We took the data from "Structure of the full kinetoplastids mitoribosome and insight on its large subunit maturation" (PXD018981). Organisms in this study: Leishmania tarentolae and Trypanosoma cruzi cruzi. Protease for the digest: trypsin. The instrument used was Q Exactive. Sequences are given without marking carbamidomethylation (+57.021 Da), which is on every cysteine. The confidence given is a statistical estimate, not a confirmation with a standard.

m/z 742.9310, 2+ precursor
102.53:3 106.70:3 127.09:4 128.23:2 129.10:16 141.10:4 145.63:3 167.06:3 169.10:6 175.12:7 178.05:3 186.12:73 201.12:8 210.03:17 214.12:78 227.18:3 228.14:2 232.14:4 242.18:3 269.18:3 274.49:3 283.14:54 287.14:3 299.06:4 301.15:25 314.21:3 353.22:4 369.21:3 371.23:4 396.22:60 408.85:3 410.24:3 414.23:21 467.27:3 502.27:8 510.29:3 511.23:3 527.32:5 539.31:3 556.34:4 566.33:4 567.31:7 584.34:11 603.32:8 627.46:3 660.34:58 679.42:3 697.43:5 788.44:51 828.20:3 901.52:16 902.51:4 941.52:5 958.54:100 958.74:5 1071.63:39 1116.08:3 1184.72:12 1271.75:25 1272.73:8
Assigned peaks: 175.12 y1, 232.14 y2, 502.27 y6, 603.32 y7, 660.34 y8, 788.44 y9, 901.52 y10, 958.54 y11, 1071.63 y12, 1184.72 y13, 1271.75 y14, 214.12 b2, 301.15 b3, 414.23 b4, 527.32 b5, 584.34 b6, 697.43 b7, 941.52 y11-NH3, 283.14 b3-H2O, 396.22 b4-H2O, 510.29 b5-NH3, 566.33 b6-H2O, 567.31 b6-NH3, 679.42 b7-H2O, 186.12 a2, 556.34 a6, 201.12 internal-SL, 227.18 internal-LI, 314.21 internal-SLI, 371.23 internal-SLIG
Peptide: NVSLIGIKGTGGGVGR
Certainty: high
Alternatives: none found
Modifications: none
Molecular formula: C63H113N21O20
Calculated monoisotopic mass: 1483.8471 Da
Precursor mass error: +0.3 ppm
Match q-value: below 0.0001
Organism: Leishmania tarentolae
Precursor neutral mass: 1483.847 Da
Stretches of unproven order: N1-V2, G11-V14